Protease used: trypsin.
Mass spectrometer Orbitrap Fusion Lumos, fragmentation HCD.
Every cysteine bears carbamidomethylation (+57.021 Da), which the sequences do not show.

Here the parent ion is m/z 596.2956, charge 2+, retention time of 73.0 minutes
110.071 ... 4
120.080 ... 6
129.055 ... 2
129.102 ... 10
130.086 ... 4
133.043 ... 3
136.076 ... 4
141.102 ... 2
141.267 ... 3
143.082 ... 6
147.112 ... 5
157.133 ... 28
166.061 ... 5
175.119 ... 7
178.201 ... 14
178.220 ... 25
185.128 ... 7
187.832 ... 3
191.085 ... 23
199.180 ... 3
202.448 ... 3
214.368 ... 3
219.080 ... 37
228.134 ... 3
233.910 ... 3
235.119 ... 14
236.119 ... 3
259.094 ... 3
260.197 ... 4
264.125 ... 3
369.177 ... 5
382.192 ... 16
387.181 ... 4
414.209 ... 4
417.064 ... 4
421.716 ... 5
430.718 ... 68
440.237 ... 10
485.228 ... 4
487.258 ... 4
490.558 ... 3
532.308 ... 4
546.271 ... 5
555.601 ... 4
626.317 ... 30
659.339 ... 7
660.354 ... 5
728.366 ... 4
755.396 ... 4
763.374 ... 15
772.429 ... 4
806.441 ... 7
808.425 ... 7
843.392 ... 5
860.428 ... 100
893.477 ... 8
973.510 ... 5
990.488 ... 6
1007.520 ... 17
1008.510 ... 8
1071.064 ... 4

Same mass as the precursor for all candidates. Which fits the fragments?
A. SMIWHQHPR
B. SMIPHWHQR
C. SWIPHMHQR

The peptide is SMIPHWHQR (B).

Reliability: confident, 99%
Peak annotations: y1 (175.119), y3 (440.237), y4 (626.317), y5 (763.374), y5++ (382.192), y6 (860.428), y6++ (430.718), y7 (973.510), y7++ (487.258), b2 (219.080), a2 (191.085), internal-PH (235.119), imm(H) (110.071)